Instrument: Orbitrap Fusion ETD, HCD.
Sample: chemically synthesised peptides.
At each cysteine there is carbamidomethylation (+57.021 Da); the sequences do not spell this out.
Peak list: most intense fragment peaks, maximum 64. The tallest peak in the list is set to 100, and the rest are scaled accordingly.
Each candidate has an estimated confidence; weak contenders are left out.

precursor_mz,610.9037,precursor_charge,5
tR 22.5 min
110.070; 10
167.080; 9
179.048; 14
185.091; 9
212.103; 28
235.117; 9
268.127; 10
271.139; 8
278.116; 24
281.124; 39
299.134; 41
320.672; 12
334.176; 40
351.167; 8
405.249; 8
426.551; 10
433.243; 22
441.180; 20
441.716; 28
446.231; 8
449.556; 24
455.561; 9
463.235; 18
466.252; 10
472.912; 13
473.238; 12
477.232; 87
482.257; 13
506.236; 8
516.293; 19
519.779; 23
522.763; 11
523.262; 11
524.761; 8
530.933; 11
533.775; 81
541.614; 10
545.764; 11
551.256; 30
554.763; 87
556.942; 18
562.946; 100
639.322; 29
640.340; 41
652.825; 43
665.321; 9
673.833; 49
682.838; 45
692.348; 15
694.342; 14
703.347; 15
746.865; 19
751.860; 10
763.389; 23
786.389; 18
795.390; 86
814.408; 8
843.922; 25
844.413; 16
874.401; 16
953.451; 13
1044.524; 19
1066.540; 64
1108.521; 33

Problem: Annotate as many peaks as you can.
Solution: y4 (446.231) | y6 (640.340) | y6^2 (320.672) | y8 (874.401) | y9^2 (506.236) | y10 (1108.521) | y10^2 (554.763) | y12^2 (652.825) | y13^2 (703.347) | y14^2 (746.865) | y15^2 (795.390) | y16^2 (843.922) | y16^3 (562.946) | b6 (551.256) | b9^2 (441.716) | b10 (953.451) | b10^2 (477.232) | b11 (1066.540) | b11^2 (533.775) | b13^2 (639.322) | b13^3 (426.551) | b14^2 (682.838) | b14^3 (455.561) | y10-64 (1044.524) | y10-64^2 (522.763) | y13-18^2 (694.342) | y15-64^2 (763.389) | y15-18^2 (786.389) | b14-18^2 (673.833) | b17-18^2 (814.408) | a6 (523.262) | int(SP-18) (167.080) | int(SP) (185.091) | int(PN) (212.103) | int(HP) (235.117) | int(PNS-18) (281.124) | int(PNS) (299.134) | int(PSTPV) (482.257) | int(PPHAI) (516.293) | H immonium (110.070) | y16^2 M+1 (844.413)

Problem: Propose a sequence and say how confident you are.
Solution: PGSTAHPPHAIPNSPPSTPVPHSM[Oxidation]PPSPSR - 0.99